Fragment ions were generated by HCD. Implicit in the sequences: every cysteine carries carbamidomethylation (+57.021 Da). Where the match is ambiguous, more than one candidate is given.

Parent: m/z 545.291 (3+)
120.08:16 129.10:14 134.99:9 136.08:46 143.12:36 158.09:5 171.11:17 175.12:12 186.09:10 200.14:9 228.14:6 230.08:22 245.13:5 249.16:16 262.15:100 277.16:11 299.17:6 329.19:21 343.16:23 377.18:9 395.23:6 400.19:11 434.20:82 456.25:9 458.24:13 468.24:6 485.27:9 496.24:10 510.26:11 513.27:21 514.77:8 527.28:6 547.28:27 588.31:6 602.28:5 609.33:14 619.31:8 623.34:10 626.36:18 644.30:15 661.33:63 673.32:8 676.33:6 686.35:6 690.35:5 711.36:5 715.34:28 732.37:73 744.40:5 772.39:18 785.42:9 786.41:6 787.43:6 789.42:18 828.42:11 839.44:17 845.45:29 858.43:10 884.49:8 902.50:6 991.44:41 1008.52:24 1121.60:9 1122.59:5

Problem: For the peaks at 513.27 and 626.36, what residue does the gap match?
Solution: The step is 113.09; leucine or isoleucine (L/I) has residue mass 113.08 and matches it.

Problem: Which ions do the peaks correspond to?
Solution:
Y immonium: 136.08
a2+: 143.12
y1-NH3+: 158.09
b2+: 171.11
y1+: 175.12
internal-AN: 186.09
internal-NI-CO: 200.14
internal-NI: 228.14
internal-DN: 230.08
y2-NH3+: 245.13
internal-LY-CO: 249.16
y2+: 262.15
internal-LY: 277.16
internal-IAN: 299.17
internal-DNI: 343.16
y3+: 377.18
b4+: 400.19
y4+: 434.20
internal-DNIL: 456.25
a5+: 485.27
b5-NH3+: 496.24
b5+: 513.27
y5+: 547.28
b6-NH3+: 609.33
b6+: 626.36
y6-NH3+: 644.30
y6+: 661.33
y7-NH3+: 715.34
y7+: 732.37
b7-NH3+: 772.39
b7+: 789.42
y8-NH3+: 828.42
y8+: 845.45
b8-H2O+: 884.49
b8+: 902.50
y9+: 1008.52
y10+: 1121.60

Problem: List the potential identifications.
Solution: AVDNILYIANLGDSR, 99%

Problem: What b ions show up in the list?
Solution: b2, b4, b5, b6, b7 and b8.

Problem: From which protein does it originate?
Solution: Integrin-linked kinase-associated serine/threonine phosphatase 2C (ILKAP, Q9H0C8), residues 224 to 238.

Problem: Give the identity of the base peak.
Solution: The peak at m/z 262.15 is assigned to y2+, which represents the last 2 residues (SR), charge 1+.